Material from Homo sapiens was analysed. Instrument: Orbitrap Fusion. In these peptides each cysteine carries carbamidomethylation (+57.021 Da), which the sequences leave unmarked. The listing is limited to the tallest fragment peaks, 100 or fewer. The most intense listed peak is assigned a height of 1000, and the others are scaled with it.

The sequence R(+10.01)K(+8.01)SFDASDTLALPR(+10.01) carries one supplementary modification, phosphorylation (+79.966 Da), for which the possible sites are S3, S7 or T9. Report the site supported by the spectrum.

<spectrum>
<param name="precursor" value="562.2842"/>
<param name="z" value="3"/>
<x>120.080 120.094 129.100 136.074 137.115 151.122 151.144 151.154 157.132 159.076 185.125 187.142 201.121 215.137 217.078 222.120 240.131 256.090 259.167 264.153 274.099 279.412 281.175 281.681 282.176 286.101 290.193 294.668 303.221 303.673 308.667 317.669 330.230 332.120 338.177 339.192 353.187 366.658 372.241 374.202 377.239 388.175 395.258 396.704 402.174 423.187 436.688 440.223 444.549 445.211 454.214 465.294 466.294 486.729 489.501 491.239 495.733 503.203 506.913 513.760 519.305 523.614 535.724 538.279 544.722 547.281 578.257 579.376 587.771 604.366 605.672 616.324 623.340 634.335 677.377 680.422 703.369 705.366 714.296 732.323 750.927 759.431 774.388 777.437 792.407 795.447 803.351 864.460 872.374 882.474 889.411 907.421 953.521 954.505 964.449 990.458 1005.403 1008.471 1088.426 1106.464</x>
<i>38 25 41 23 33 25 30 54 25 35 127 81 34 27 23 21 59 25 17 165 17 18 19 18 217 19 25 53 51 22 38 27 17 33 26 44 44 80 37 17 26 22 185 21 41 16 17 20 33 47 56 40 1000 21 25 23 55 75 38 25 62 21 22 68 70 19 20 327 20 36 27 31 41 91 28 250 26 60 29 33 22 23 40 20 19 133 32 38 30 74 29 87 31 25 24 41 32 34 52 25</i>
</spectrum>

Putting the modification on S3 matches b5^2+ at 366.658, b6^2+ at 402.174 and y8 at 882.474; putting it on S7 does not. The ion evidence from b5^2+ at 366.658, y6 at 680.422 and y7 at 795.447 matches a modified S3 and not a modification on T9. It is on S3, making the peptide R(+10.01)K(+8.01)S(+79.97)FDASDTLALPR(+10.01).

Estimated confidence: near certain
Annotated peaks: 120.080: F immonium | 159.076: int AS | 185.125: y1 | 187.142: int TL-CO | 215.137: int TL | 217.078: int DT | 256.090: int DAS-H2O | 274.099: int DAS | 281.681: y5-NH3^2+ | 282.176: y2 | 290.193: y5^2+ | 303.221: b2 | 317.669: b5-H3PO4^2+ | 353.187: b6-H3PO4^2+ | 366.658: b5^2+ | 372.241: b3-H3PO4 | 395.258: y3 | 396.704: b7-H3PO4^2+ | 402.174: b6^2+ | 436.688: b7-H2O^2+ | 454.214: b8-H3PO4^2+ | 466.294: y4 | 503.203: b8^2+ | 506.913: y13^3+ | 519.305: b4-H3PO4 | 544.722: b9-H2O^2+ | 579.376: y5 | 634.335: b5-H3PO4 | 680.422: y6 | 705.366: b6-H3PO4 | 714.296: b5-H2O | 777.437: y7-H2O | 792.407: b7-H3PO4 | 795.447: y7 | 803.351: b6 | 864.460: y8-H2O | 872.374: b7-H2O | 882.474: y8 | 907.421: b8-H3PO4 | 953.521: y9 | 1005.403: b8 | 1008.471: b9-H3PO4 | 1088.426: b9-H2O